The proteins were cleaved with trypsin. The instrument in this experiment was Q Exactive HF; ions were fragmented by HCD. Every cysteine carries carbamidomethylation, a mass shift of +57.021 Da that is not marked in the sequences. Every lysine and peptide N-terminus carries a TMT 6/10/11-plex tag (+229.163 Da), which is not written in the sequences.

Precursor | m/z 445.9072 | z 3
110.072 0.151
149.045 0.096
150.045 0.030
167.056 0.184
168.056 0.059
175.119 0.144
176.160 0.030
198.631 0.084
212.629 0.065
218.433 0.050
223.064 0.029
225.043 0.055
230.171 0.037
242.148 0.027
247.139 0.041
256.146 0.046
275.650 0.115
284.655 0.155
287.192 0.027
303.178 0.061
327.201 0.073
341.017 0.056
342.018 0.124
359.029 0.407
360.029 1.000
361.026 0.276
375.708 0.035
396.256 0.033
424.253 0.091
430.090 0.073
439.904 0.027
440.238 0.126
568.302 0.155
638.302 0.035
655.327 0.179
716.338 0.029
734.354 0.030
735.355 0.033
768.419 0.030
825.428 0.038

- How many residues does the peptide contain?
  10 residues long.

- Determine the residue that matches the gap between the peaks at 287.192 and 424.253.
  The gap amounts to 137.061; the matching residue is histidine (H) at residue mass 137.059.

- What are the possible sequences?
  GHSGLSQHQR
Probability correct: 0.99

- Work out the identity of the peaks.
  110.072 H immonium; 175.119 y1; 212.629 b2++; 230.171 tag ion; 247.139 b3-H2O++; 256.146 b3++; 275.650 b4-H2O++; 284.655 b4++; 287.192 b1; 303.178 y2; 375.708 b6-H2O++; 396.256 a2; 424.253 b2; 439.904 p-H2O+++; 440.238 y3; 568.302 b4; 638.302 y5-NH3; 655.327 y5; 768.419 b6; 825.428 y7

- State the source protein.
  ZFP92 zinc finger protein (Zfp92, A0ABK0LCL6), residues 323 to 332 (other genes whose proteins hold it: 1).